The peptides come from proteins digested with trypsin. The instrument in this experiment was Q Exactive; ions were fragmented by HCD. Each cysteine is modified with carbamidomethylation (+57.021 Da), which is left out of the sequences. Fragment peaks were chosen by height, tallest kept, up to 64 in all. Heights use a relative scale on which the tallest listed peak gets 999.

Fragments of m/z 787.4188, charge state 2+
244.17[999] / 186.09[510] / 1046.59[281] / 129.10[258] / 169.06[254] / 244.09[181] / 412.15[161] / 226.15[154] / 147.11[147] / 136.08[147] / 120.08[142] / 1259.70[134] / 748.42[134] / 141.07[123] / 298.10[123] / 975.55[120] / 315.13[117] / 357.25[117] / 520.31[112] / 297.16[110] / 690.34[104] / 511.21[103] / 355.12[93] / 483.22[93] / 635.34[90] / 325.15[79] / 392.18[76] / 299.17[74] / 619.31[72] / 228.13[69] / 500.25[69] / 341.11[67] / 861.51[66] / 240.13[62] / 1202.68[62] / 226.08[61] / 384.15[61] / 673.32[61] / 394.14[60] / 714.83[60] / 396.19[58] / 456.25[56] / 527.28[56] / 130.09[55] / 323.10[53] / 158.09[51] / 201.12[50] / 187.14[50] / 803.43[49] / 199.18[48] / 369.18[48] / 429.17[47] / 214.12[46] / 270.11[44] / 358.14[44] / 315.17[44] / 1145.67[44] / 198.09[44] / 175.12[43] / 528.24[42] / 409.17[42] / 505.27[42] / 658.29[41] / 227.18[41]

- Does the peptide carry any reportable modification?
  Modifications to report: none.

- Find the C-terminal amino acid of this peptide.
  K, lysine.

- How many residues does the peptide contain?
  15 amino acid residues.

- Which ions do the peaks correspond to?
  147.11 -> y1 +K, 244.17 -> y2 +P, 357.25 -> y3 +I, 520.31 -> y4 +Y, 635.34 -> y5 +D, 748.42 -> y6 +L, 861.51 -> y7 +I, 975.55 -> y8 +N, 1046.59 -> y9 +A, 1145.67 -> y10 +V, 1202.68 -> y11 +G, 1259.70 -> y12 +G, 186.09 -> b2 +AN, 315.13 -> b3 +E, 429.17 -> b5 +GG, 528.24 -> b6 +V, 129.10 -> y1-H2O, 130.09 -> y1-NH3, 226.15 -> y2-H2O, 169.06 -> b2-NH3, 298.10 -> b3-NH3, 355.12 -> b4-NH3, 412.15 -> b5-NH3, 511.21 -> b6-NH3, 158.09 -> a2, 500.25 -> a6, 199.18 -> int IL-CO, 214.12 -> int GGV, 226.08 -> int NE-H2O, 227.18 -> int IL, 228.13 -> int NI, 244.09 -> int NE, 299.17 -> int ANI, 358.14 -> int NEGG, 392.18 -> int LDY, 456.25 -> int NILD, 505.27 -> int ILDY, 136.08 -> Imm-Y

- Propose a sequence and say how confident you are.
  ANEGGVANILDYIPK 0.99

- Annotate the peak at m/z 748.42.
  m/z: 748.42 | Ion: y6 | Description: the last 6 residues (LDYIPK), charge 1+